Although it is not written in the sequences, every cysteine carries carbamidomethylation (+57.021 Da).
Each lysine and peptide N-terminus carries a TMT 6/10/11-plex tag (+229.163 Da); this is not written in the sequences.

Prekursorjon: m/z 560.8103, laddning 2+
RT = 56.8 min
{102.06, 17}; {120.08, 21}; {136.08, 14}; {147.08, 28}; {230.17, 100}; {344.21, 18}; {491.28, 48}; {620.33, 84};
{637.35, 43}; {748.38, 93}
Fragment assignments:
230.17  intact tag
748.38  b4
620.33  b3
491.28  b2
147.08  y1
120.08  Imm-F
344.21  b1
102.06  Imm-E
Candidate sequences:
1) NFEQILQ, 98%
PTMs: only the fixed ones | Chemical formula: C48[13C]4H82N11[15N]O15 | Calculated mass: 1119.6127 Da | Precursor mass error: -5.9 ppm | Bonds covered: 5 of 6 | Taxon: Danio rerio | Specificity: one end was not made by the enzyme | Order not shown by the fragments: none

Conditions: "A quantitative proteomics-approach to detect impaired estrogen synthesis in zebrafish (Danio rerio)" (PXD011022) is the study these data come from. Source organism: Danio rerio. Sample details: material: liver; time: 21 days exposure. Digestion: trypsin. The spectra were recorded on Q Exactive.